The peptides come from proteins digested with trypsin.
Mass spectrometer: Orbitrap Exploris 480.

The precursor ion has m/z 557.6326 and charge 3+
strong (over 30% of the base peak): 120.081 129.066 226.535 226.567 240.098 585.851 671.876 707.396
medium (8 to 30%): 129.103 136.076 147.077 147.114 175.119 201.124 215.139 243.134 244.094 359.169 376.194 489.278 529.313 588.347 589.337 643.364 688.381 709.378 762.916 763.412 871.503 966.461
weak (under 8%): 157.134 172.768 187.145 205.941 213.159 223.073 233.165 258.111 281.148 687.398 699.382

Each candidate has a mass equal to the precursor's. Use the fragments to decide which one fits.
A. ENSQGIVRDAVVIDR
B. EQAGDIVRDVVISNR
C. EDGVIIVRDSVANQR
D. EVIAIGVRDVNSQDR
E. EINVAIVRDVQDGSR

(B)

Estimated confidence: near certain
Annotated peaks: 129.066 int. AG, 175.119 y1, 201.124 int. IS, 213.159 int. IV, 240.098 b2-H2O, 244.094 int. AGD, 258.111 b2, 359.169 y3-NH3, 376.194 y3, 489.278 y4, 529.313 y9++, 585.851 y10++, 588.347 y5, 643.364 y11++, 671.876 y12++, 707.396 y13++, 762.916 y14-NH3++, 763.412 y14-NH3++ M+1, 966.461 b9-H2O